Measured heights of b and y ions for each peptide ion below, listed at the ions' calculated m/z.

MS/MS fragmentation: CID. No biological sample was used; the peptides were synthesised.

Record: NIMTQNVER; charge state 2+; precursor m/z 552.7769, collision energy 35
175.119	20	y1
228.134	210	b2
304.162	60	y2
359.175	120	b3
403.230	30	y3
439.213	100	y7^2+
460.222	50	b4
495.755	30	y8^2+
517.273	80	y4
588.281	20	b5
645.331	100	y5
702.324	10	b6
746.379	360	y6
801.392	40	b7
877.420	999	y7
930.435	30	b8

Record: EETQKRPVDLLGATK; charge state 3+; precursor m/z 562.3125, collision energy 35
188.613	10	y4^2+
245.155	40	y5^2+
248.160	30	y2
259.092	10	b2
301.697	40	y6^2+
360.140	10	b3
376.219	30	y4
386.701	40	b6^2+
457.271	30	y9^2+
484.762	20	b8^2+
488.199	40	b4
489.303	60	y5
535.322	60	y10^2+
542.275	150	b9^2+
598.817	20	b10^2+
599.369	40	y11^2+
602.387	120	y6
616.294	10	b5
655.359	70	b11^2+
663.399	20	y12^2+
683.870	40	b12^2+
713.922	380	y13^2+
717.414	50	y7
719.388	110	b13^2+
769.912	300	b14^2+
772.395	20	b6
778.444	999	y14^2+
913.535	70	y9
1309.711	10	b11

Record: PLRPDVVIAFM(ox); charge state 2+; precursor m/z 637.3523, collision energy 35
313.122	430	y2
367.245	80	b3
384.159	360	y3
389.235	20	b7^2+
445.777	100	b8^2+
481.295	250	b9^2+
497.243	230	y4
532.284	20	y9^2+
554.829	260	b10^2+
579.325	70	b5
596.311	100	y5
678.393	120	b6
695.380	30	y6
777.462	410	b7
890.546	999	b8
907.459	100	y8
961.583	799	b9
1063.560	20	y9
1108.651	420	b10

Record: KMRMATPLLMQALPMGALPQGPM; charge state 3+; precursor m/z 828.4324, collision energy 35
247.111	20	y2
304.133	30	y3
465.257	20	b8^2+
521.799	80	b9^2+
529.244	260	y5
587.319	100	b10^2+
642.328	50	y6
651.348	50	b11^2+
686.867	110	b12^2+
713.365	10	y7
719.369	30	b6
743.409	410	b13^2+
770.387	30	y8
791.935	40	b14^2+
816.422	30	b7
857.455	30	b15^2+
921.485	100	b17^2+
978.027	999	b18^2+
998.480	180	y10
1026.553	30	b19^2+
1042.590	10	b9
1090.582	290	b20^2+
1111.564	60	y11
1112.577	50	y21^2+
1119.093	360	b21^2+
1182.601	20	y12
1310.660	40	y13
1441.700	20	y14

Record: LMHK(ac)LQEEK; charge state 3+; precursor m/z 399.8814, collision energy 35
147.113	50	y1
245.132	20	b2
267.132	10	y4^2+
276.155	240	y2
323.674	30	y5^2+
333.194	140	b5^2+
382.191	120	b3
405.198	40	y3
408.727	40	y6^2+
461.744	200	b7^2+
477.256	509	y7^2+
526.266	60	b8^2+
533.257	270	y4
542.776	999	y8^2+
552.296	90	b4
646.341	40	y5
665.380	60	b5
793.439	20	b6
816.446	30	y6
922.482	10	b7

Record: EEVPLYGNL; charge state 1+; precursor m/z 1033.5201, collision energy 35
466.230	40	y4
568.298	30	b5
676.366	999	y6
731.361	190	b6
775.435	120	y7
788.383	70	b7
902.425	100	b8

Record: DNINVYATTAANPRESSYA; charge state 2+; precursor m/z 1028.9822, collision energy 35
457.204	20	b4
556.273	130	b5
712.326	30	y6
719.336	50	b6
790.373	100	b7
800.884	10	y15^2+
809.379	999	y7
857.905	30	y16^2+
859.411	20	b16^2+
891.421	90	b8
902.927	60	b17^2+
914.447	40	y17^2+
923.422	629	y8
971.469	70	y18^2+
984.458	260	b18^2+
992.468	150	b9
994.459	480	y9
1063.505	150	b10
1065.496	320	y10
1134.543	260	b11
1166.544	180	y11
1248.585	300	b12
1267.591	230	y12
1338.628	180	y13
1501.739	310	b14
1600.760	20	y15
1630.782	10	b15
1714.803	20	y16
1717.814	20	b16

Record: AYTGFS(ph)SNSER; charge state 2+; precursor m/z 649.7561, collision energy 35
235.108	60	b2
304.162	30	y2
336.155	110	b3
391.194	60	y3
393.177	20	b4
453.671	20	y7^2+
482.182	30	y8^2+
505.237	50	y4
532.706	929	y9^2+
540.245	100	b5
592.269	999	y5
614.238	120	y10^2+
707.244	10	b6
759.267	200	y6
906.335	50	y7
908.319	10	b8
963.357	210	y8
995.351	20	b9
1064.404	150	y9
1124.393	20	b10

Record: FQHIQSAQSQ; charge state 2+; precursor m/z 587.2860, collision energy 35
234.108	364	y2
276.134	35	b2
327.672	35	b5^2+
362.167	118	y3
371.188	47	b6^2+
406.706	12	b7^2+
413.193	118	b3
433.204	106	y4
449.723	200	y8^2+
470.735	165	b8^2+
513.752	59	y9^2+
514.251	165	b9^2+
520.236	564	y5
526.277	564	b4
648.295	153	y6
654.336	517	b5
741.368	153	b6
761.379	82	y7
812.405	341	b7
898.438	188	y8
940.464	999	b8
1027.496	435	b9

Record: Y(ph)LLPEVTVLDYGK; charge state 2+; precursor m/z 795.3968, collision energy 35
357.121	220	b2
367.198	60	y3
470.205	150	b3
482.225	60	y4
512.271	10	y9^2+
560.798	50	y10^2+
567.258	20	b4
595.309	70	y5
617.340	170	y11^2+
673.882	20	y12^2+
694.377	50	y6
696.300	30	b5
894.493	30	y8
896.417	30	b7
995.485	60	b8
1023.536	20	y9
1108.569	50	b9
1120.589	999	y10
1223.596	20	b10
1233.672	70	y11
1346.757	40	y12
1386.659	20	b11
1443.681	40	b12

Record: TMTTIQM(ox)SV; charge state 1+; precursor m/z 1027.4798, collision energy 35
334.143	40	b3
352.154	80	y3
435.191	20	b4
480.212	999	y4
548.275	130	b5
593.296	310	y5
676.333	300	b6
694.344	310	y6
795.392	839	y7
823.369	619	b7
910.401	539	b8
926.432	20	y8

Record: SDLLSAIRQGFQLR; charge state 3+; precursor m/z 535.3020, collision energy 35
175.119	10	y1
203.066	40	b2
288.203	20	y2
316.150	150	b3
416.262	20	y3
428.748	40	b8^2+
429.234	180	b4
452.759	100	y7^2+
492.777	50	b9^2+
509.301	200	y8^2+
516.266	60	b5
521.288	50	b10^2+
544.820	170	y9^2+
563.330	20	y4
587.304	40	b6
588.336	999	y10^2+
620.352	30	y5
644.878	519	y11^2+
700.388	20	b7
701.420	410	y12^2+
748.410	50	y6
758.933	20	y13^2+